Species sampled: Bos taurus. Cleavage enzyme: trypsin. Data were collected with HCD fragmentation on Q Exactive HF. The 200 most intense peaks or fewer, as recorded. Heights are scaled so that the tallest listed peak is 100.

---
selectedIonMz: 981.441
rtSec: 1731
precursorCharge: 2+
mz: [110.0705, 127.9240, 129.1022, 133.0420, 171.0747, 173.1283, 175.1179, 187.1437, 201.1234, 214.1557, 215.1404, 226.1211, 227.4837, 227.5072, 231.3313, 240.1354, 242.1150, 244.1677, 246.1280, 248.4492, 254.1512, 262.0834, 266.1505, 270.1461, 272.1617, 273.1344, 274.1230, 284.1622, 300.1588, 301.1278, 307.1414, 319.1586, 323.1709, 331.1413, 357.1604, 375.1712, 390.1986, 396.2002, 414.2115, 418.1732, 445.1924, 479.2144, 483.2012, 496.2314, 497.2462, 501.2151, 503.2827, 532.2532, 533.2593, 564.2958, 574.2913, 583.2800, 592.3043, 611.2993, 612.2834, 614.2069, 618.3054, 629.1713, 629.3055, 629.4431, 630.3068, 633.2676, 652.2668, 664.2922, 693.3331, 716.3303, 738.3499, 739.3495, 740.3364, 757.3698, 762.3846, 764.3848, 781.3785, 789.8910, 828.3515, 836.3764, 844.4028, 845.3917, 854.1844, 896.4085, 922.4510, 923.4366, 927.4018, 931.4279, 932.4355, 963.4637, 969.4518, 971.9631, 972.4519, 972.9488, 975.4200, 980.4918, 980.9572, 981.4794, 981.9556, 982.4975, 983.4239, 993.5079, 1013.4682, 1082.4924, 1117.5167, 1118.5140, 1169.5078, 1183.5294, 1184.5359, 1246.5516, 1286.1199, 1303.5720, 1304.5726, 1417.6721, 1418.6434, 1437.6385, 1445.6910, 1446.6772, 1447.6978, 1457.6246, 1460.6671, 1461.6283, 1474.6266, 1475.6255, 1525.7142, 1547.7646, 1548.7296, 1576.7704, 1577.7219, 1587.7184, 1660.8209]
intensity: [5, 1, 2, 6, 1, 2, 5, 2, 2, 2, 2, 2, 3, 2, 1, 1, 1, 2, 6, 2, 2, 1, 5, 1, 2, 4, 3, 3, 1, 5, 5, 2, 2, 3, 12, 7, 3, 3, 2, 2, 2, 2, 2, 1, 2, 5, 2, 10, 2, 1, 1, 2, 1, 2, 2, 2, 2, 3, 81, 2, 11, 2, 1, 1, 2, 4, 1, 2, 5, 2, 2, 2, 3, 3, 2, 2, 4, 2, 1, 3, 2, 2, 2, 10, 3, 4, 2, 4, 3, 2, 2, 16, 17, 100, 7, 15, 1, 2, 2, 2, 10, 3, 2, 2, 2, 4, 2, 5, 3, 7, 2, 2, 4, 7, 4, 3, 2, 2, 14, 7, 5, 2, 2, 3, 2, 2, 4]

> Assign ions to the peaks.
129.1022 is y_1-H2O, 133.0420 is imm(C(cam)), 187.1437 is a_2, 215.1404 is b_2, 246.1280 is internal C[Carbamidomethyl]I-CO, 262.0834 is internal TC[Carbamidomethyl], 274.1230 is internal C[Carbamidomethyl]I, 307.1414 is y_2, 323.1709 is internal QPP, 331.1413 is internal C[Carbamidomethyl]IG, 357.1604 is b_3-H2O, 375.1712 is b_3, 418.1732 is y_3-NH3, 483.2012 is internal PPQC[Carbamidomethyl], 532.2532 is y_4, 533.2593 is y_4 isotope, 612.2834 is y_5-NH3, 629.3055 is y_5, 630.3068 is y_5 isotope, 716.3303 is b_7, 740.3364 is y_6-NH3, 757.3698 is y_6, 828.3515 is b_8-NH3, 844.4028 is y_7, 845.3917 is b_8, 931.4279 is y_8, 932.4355 is y_8 isotope, 972.4519 is precursor-H2O 2+, 972.9488 is precursor-H2O 2+ isotope, 1013.4682 is b_9-H2O, 1117.5167 is y_9, 1118.5140 is y_9 isotope, 1246.5516 is y_10, 1303.5720 is y_11, 1304.5726 is y_11 isotope, 1457.6246 is y_13-NH3, 1474.6266 is y_13, 1475.6255 is y_13 isotope, 1587.7184 is y_14

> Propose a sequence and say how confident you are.
LTC[Carbamidomethyl]IGNGEWSSQPPQC[Carbamidomethyl]K - 0.99

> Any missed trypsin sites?
None present.

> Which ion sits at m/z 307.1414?
m/z 307.1414 is identified as y_2, representing the last 2 residues (CK), charge 1+.